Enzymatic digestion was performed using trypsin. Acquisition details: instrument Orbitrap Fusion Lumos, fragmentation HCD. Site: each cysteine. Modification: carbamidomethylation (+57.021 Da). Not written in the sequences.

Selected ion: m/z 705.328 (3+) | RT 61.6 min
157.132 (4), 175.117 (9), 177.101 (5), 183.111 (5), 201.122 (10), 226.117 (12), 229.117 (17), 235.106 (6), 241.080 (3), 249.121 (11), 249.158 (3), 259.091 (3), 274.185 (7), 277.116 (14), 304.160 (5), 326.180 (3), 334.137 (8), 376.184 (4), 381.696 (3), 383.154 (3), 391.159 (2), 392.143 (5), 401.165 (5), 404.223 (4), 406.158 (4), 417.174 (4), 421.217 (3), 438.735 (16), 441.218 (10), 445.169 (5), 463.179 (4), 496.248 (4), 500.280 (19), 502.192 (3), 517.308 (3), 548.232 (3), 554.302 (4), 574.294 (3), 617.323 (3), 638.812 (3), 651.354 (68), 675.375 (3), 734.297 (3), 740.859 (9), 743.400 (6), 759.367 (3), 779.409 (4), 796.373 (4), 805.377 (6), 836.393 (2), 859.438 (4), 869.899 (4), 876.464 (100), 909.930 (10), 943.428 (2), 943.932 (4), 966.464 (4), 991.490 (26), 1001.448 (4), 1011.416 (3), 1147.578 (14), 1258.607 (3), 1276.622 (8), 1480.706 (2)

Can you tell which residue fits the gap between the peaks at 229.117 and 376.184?
The gap is 147.067, which matches phenylalanine (F), residue mass 147.068.

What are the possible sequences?
LDFEEGFEGVDPQPLHER (near certain)

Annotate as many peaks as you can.
876.464 (y7), 651.354 (y5), 991.490 (y8), 229.117 (b2), 438.735 (y7 2+), 1147.578 (y10), 277.116 (int(FE)), 226.117 (int(PQ)), 249.121 (int(FE-CO)), 441.218 (y3), 201.122 (a2), 175.117 (y1), 740.859 (y13 2+), 1276.622 (y11), 334.137 (int(EGF)), 805.377 (y14 2+), 304.160 (y2), 401.165 (int(EGVD)), 392.143 (int(DFE)), 869.899 (y15 2+), 779.409 (y6), 406.158 (int(FEE)), 376.184 (b3), 796.373 (y14-H2O 2+), 859.438 (y7-NH3), 463.179 (int(FEEG)), 943.932 (y16 2+ isotope), 496.248 (y8 2+), 554.302 (y4), 259.091 (int(EE)), 326.180 (y5 2+), 638.812 (y11 2+), 574.294 (y10 2+), 1258.607 (y11-H2O), 381.696 (y6-NH3 2+), 241.080 (int(EE-H2O)), 391.159 (int(GFEG)), 1480.706 (y13), 943.428 (y16 2+)